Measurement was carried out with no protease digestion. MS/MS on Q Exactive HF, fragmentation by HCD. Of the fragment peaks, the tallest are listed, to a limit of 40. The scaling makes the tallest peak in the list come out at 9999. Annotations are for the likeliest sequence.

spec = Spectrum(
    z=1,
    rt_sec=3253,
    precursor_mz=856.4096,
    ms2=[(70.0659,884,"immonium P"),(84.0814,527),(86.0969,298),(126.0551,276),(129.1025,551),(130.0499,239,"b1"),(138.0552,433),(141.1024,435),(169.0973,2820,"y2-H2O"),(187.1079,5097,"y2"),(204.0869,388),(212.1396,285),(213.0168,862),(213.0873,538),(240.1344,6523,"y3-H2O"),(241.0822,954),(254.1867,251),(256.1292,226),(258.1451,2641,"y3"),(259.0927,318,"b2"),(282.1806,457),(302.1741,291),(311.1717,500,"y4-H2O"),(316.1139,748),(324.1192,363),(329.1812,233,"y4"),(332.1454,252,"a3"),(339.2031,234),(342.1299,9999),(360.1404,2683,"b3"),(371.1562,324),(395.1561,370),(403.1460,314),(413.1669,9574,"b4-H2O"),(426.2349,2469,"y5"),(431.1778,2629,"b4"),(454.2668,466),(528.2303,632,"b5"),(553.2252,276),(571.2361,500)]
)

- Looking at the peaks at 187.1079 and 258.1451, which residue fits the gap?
  With a residue mass of 71.0371, alanine (A) matches the gap of 71.0372.

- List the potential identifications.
  * (ac)-SETAPAAPA (near certain, 99%)